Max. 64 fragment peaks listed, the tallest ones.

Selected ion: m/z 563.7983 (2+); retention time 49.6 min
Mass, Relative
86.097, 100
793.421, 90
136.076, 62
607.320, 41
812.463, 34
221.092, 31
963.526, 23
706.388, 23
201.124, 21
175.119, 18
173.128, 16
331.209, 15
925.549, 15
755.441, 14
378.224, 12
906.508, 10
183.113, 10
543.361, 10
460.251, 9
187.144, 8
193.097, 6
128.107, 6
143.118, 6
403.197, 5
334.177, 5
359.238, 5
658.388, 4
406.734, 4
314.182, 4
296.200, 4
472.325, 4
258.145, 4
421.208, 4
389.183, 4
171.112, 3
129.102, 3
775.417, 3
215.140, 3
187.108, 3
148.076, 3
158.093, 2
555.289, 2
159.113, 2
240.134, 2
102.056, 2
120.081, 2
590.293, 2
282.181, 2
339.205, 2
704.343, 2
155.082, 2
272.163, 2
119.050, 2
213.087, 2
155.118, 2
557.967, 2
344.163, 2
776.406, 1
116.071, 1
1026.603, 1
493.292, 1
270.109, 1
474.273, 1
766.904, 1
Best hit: YGISVFEGVR
Chance of being right: 0.99
Competing matches: none in contention
Modifications: none
Formula: C52H79N13O15
Bonds covered: 8 of 9
From protein: Branched-chain amino acid aminotransferase (FRAAL4661, Q0RGT3)
Position in protein: 43-52
Measured neutral mass: 1125.582 Da
Assigned peaks: [(86.097, "imm. L/I"), (102.056, "imm. E"), (120.081, "imm. F"), (136.076, "imm. Y"), (143.118, "internal GI-CO"), (158.093, "y1-NH3"), (159.113, "internal SV-CO"), (171.112, "internal GI"), (175.119, "y1"), (187.108, "internal SV"), (193.097, "a2"), (221.092, "b2"), (240.134, "internal GIS-H2O"), (258.145, "internal GIS"), (314.182, "y3-NH3"), (331.209, "y3"), (334.177, "b3"), (403.197, "b4-H2O"), (421.208, "b4"), (460.251, "y4"), (555.289, "precursor-NH3++"), (590.293, "y5-NH3"), (607.320, "y5"), (706.388, "y6"), (775.417, "y7-H2O"), (793.421, "y7"), (906.508, "y8"), (963.526, "y9")]
Looks chimeric with: VTLGPDALALR, 2+, precursor 563.33. Ions: b2 201.124, y3 359.238, y4 472.325, y5 543.361, y6 658.388, y7 755.441, y8 812.463, y9 925.549

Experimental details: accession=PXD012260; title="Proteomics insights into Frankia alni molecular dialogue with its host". Species sampled: Frankia alni ACN14a. Conditions of this sample: strain: ACN14a. Cleaved with trypsin. Note that the instrument was Q Exactive.